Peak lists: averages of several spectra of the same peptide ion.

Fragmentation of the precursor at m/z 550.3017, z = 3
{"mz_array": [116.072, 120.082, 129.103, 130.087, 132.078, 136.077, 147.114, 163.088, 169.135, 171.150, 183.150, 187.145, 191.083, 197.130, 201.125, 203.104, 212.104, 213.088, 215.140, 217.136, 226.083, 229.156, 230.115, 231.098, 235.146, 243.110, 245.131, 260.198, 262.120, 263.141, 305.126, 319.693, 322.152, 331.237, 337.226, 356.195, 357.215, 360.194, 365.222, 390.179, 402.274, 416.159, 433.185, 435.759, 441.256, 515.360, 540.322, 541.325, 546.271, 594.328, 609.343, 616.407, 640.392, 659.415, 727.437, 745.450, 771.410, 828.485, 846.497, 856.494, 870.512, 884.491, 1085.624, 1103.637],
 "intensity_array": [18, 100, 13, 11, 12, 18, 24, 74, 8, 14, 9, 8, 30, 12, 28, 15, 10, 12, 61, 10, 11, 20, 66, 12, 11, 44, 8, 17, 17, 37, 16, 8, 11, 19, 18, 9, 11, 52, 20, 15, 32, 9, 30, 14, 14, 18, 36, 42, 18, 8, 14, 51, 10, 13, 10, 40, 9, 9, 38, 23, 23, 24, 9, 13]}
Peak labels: 147.114 y1 +K, 260.198 y2 +I, 331.237 y3 +A, 402.274 y4 +A, 515.360 y5 +L, 616.407 y6 +T, 745.450 y7 +E, 846.497 y8 +T, 1103.637 y11 +GSL, 191.083 b1 +[Carbamyl]-F, 305.126 b2 +N, 433.185 b3 +Q, 546.271 b4 +I, 129.103 y1-H2O, 130.087 y1-NH3, 727.437 y7-H2O, 828.485 y8-H2O, 1085.624 y11-H2O, 416.159 b3-NH3, 163.088 a1, 187.145 int(LT-CO), 197.130 int(LT-H2O), 201.125 int(SL), 203.104 int(TE-CO), 213.088 int(TE-H2O), 215.140 int(LT), 231.098 int(TE), 243.110 int(NQ), 356.195 int(NQI), 357.215 int(TLAA), 120.082 Imm-F
First choice: [Carbamyl]-FNQIGSLTETLAAIK (99%)
Molecular formula: C73H121N19O24
Backbone bonds with an ion: 12 of 14
Source protein: Enolase (eno, P0A6P9)
Protein positions: 343-357

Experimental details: Organism of origin: Escherichia coli. The technique used to fragment the peptides was HCD.